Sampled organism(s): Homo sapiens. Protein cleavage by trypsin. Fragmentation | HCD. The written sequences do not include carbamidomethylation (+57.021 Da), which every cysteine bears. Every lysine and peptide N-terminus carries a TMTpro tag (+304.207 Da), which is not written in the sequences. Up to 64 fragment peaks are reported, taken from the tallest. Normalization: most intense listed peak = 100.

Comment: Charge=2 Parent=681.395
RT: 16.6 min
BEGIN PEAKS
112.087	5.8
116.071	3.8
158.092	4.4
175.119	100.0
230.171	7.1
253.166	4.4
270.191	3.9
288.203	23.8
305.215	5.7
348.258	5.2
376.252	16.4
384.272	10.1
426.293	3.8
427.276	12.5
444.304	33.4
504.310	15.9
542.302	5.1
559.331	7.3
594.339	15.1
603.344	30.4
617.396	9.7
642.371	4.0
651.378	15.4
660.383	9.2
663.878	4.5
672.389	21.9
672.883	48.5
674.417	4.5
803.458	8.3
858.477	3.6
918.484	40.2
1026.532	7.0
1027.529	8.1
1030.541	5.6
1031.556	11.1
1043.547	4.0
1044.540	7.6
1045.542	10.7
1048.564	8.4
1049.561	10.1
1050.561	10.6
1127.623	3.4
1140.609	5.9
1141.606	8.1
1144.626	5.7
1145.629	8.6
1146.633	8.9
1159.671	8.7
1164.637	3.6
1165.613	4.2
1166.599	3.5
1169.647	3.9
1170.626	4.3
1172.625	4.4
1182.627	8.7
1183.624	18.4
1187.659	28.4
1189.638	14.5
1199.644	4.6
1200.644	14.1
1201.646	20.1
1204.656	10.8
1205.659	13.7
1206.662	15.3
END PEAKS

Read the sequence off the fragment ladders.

The precursor sits at m/z 681.395 with charge 2+, so the neutral mass is 1360.775 Da.

With water plus a proton (19.018) as the starting point, the y ladder from the C-terminus reads:
y1 175.119: +156.101 = R
y3 444.304: +269.185 = a gap that could be L/I + R
y4 559.331: +115.027 = D
y 858.477: +299.146 = a gap that could be L/I + W
From the last y ion to the intact peptide (MH+): 503.31 = a gap that could be A + Q, after taking off the terminal +304.21

b-ion ladder, read starting at the N-terminus, from a single proton (1.007):
b1 376.252: +375.245 = A with the terminal +304.21
b2 504.310: +128.058 = Q
b3 617.396: +113.086 = L/I
b4 674.417: +57.021 = G
b5 803.458: +129.041 = E
b6 918.484: +115.026 = D
b8 1187.659: +269.175 = a gap that could be L/I + R
What remains between the final b ion and the whole peptide (MH+, less water)? 156.11 = R

That gives AQLGED[gap 269.175]R; these steps do not settle the rest. Read L as L or I.

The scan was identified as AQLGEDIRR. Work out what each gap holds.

269.175: IR, 269.185 by calculation
Its calculated mass is 1360.775 Da, and the precursor gives 1360.775.

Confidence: 99%
Ion assignments:
112.087 Imm-R-NH3
158.092 y1-NH3
175.119 y1
270.191 internal IR
305.215 cleaved tag
348.258 a1
376.252 b1
426.293 y3-H2O
427.276 y3-NH3
444.304 y3
504.310 b2
542.302 y4-NH3
559.331 y4
594.339 b8²⁺
617.396 b3
672.389 prec-H2O²⁺
672.883 prec-NH3²⁺
674.417 b4
803.458 b5
858.477 y7
918.484 b6
1159.671 a8
1187.659 b8